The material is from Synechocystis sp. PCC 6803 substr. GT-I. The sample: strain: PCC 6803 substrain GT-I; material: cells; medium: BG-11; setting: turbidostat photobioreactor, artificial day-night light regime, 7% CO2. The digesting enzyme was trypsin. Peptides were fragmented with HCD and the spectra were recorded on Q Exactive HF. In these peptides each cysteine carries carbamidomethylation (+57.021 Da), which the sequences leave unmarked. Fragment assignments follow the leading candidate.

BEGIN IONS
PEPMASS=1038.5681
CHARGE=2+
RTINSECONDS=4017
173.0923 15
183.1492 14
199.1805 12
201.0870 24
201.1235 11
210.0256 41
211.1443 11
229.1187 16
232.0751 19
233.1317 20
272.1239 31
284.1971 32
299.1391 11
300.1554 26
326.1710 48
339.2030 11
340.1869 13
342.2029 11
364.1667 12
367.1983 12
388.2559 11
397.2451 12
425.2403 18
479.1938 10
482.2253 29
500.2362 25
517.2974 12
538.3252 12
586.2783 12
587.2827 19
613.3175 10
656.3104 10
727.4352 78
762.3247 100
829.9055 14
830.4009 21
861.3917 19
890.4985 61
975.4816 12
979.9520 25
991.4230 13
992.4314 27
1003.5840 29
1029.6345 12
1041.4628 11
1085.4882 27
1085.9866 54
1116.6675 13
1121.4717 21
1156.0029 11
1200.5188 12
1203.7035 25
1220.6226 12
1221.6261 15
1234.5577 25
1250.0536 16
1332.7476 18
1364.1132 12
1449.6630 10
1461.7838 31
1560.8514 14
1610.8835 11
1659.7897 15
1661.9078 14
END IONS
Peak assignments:
388.2559	y3+ +LQK
517.2974	y4+ +E
727.4352	y6+ +PL
890.4985	y7+ +Y
1003.5840	y8+ +I
1116.6675	y9+ +L
1203.7035	y10+ +S
1332.7476	y11+ +E
1461.7838	y12+ +E
1560.8514	y13+ +V
1661.9078	y14+ +T
284.1971	b3+ +LLG
199.1805	a2+
340.1869	internal-PLE
Leading candidate: LLGMTVEESLIYPLELQK
Conf.: firm, 99%
Runners-up: none in contention
PTMs: none; Elemental formula: C95H158N20O29S; Monoisotopic mass: 2075.1224 Da; Intensity explained: 27%; Organism: Synechocystis sp.; Order not fixed by the main ion series: L1-G3, P13-L14, L16-K18